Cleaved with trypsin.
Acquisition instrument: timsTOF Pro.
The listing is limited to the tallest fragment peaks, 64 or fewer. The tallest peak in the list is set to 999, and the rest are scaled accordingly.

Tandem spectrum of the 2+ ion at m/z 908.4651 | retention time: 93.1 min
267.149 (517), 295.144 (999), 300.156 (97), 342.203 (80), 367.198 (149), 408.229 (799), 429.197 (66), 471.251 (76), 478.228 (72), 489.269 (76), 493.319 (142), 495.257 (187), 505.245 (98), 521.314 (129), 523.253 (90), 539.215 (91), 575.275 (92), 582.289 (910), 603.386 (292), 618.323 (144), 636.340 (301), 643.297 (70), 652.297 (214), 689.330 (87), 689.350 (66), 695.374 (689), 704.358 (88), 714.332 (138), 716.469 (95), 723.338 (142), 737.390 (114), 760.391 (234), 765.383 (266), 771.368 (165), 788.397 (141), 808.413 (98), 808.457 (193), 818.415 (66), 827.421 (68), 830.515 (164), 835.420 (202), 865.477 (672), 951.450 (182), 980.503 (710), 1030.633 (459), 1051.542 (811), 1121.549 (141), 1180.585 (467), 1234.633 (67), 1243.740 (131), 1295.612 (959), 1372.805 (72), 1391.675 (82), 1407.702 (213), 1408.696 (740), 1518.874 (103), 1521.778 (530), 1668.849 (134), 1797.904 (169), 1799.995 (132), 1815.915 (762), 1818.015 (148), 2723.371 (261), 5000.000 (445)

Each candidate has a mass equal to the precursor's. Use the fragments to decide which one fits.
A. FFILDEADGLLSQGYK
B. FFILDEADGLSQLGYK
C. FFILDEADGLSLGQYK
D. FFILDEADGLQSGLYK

Choose A, FFILDEADGLLSQGYK. Matched b and y ions stand at 21 for A, 18 for B, 18 for C and 17 for D.

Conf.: 99%
Annotation:
mz,ion
267.149,a2
295.144,b2
342.203,internal ILD
367.198,y3
408.229,b3
429.197,internal LDEA
478.228,y4-NH3
489.269,internal FILD
493.319,a4
495.257,y4
521.314,b4
582.289,y5
618.323,b5-H2O
636.340,b5
695.374,y6
737.390,a6
765.383,b6
808.457,y7
818.415,b7-H2O
865.477,y8
951.450,b8
980.503,y9
1051.542,y10
1121.549,b10
1180.585,y11
1234.633,b11
1295.612,y12
1391.675,y13-NH3
1408.696,y13
1521.778,y14
1668.849,y15
1815.915,prec